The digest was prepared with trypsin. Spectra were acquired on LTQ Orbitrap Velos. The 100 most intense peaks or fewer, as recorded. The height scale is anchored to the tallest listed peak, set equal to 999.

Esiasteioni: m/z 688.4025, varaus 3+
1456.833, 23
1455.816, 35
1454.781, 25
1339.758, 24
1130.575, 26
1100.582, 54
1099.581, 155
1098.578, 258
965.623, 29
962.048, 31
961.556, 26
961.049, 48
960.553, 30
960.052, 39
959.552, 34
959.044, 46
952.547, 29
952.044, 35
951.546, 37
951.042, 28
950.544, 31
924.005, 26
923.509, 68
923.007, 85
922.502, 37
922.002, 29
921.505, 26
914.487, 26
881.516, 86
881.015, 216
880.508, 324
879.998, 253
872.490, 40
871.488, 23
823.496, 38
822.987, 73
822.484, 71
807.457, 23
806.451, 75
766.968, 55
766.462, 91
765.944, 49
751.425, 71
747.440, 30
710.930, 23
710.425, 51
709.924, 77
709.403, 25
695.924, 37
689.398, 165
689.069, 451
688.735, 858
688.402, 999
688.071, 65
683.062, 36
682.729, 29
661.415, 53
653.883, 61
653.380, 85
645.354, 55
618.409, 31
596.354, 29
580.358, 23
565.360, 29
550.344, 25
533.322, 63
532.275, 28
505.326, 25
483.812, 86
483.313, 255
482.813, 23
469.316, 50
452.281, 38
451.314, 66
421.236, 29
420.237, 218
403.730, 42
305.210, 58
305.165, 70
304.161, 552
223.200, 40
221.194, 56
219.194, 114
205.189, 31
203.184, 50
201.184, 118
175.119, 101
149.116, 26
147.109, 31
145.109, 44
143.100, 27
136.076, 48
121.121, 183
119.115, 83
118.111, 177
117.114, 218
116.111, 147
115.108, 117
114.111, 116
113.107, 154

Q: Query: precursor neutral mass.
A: 2062.186 Da, the result of (m/z minus 1.00728) times 3.

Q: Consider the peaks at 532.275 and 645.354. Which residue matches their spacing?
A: The spacing of 113.079 matches leucine or isoleucine (L/I), whose residue mass is 113.084.

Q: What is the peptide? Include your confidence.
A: {"(+304.21)-DLK(+304.21)PENILIDER": "99%"}

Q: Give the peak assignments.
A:
113.107 → reporter ion
114.111 → reporter ion
115.108 → reporter ion
116.111 → reporter ion
117.114 → reporter ion
118.111 → reporter ion
119.115 → reporter ion
121.121 → reporter ion
175.119 → y1
304.161 → y2
305.165 → y2 isotope
305.210 → intact tag
420.237 → b1
421.236 → b1 isotope
483.313 → b3^2+
483.812 → b3^2+ isotope
505.326 → a2
532.275 → y4
533.322 → b2
596.354 → b5^2+
645.354 → y5
653.380 → b6^2+
653.883 → b6^2+ isotope
688.402 → p^3+
688.735 → p^3+ isotope
689.069 → p^3+ 2nd isotope
689.398 → p^3+ 3rd isotope
709.924 → b7^2+
710.425 → b7^2+ isotope
710.930 → b7^2+ 2nd isotope
765.944 → y10^2+
766.462 → b8^2+
766.968 → b8^2+ isotope
822.484 → y11^2+
822.987 → y11^2+ isotope
823.496 → y11^2+ 2nd isotope
872.490 → y7
880.508 → b10^2+
881.015 → b10^2+ isotope
881.516 → b10^2+ 2nd isotope
965.623 → b3
1098.578 → y9
1099.581 → y9 isotope
1100.582 → y9 2nd isotope

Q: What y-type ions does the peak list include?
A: y1, y2, y4, y5, y7, y9, y10 and y11.